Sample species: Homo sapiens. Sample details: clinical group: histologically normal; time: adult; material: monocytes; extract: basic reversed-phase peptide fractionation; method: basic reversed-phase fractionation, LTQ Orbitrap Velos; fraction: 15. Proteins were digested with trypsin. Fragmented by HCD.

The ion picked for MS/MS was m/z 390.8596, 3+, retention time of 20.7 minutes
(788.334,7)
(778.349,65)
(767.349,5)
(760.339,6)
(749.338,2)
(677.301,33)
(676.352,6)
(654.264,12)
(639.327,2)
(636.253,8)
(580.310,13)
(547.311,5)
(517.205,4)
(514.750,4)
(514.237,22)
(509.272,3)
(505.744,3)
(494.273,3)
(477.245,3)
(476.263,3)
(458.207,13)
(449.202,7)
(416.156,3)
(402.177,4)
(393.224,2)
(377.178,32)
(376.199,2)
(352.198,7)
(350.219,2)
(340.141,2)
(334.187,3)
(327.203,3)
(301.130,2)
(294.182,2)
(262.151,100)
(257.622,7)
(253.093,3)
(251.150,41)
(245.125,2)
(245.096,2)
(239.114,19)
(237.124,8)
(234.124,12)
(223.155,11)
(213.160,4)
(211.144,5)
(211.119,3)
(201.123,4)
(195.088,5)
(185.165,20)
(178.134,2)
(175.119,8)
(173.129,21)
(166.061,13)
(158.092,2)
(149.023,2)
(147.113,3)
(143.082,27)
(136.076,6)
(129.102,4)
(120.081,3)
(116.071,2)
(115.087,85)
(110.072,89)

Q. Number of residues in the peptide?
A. 9 residues.

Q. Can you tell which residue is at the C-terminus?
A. Arginine [R].

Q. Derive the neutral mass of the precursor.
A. Multiplying (m/z − 1.00728) by 3 gives a neutral mass of 1169.557 Da.

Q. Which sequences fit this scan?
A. (+43.01)-VLHTYHDSR (very high, 99%)

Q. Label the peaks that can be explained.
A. {"immonium H": 110.07, "a1": 115.09, "immonium Y": 136.08, "b1": 143.08, "y1-NH3": 158.09, "y1": 175.12, "internal HT-CO": 211.12, "internal LH-CO": 223.16, "internal HT": 239.11, "y2-NH3": 245.13, "internal LH": 251.15, "internal HD": 253.09, "y4²⁺": 257.62, "y2": 262.15, "internal YH": 301.13, "internal LHT-H2O": 334.19, "internal LHT": 352.20, "y3": 377.18, "b3": 393.22, "internal HTY": 402.18, "internal YHD": 416.16, "y7-H2O²⁺": 449.20, "y7²⁺": 458.21, "b4-H2O": 476.26, "b4": 494.27, "y8-H2O²⁺": 505.74, "y4": 514.24, "y8²⁺": 514.75, "internal TYHD": 517.21, "b5-H2O": 639.33, "y5": 677.30, "y6-H2O": 760.34, "y6": 778.35}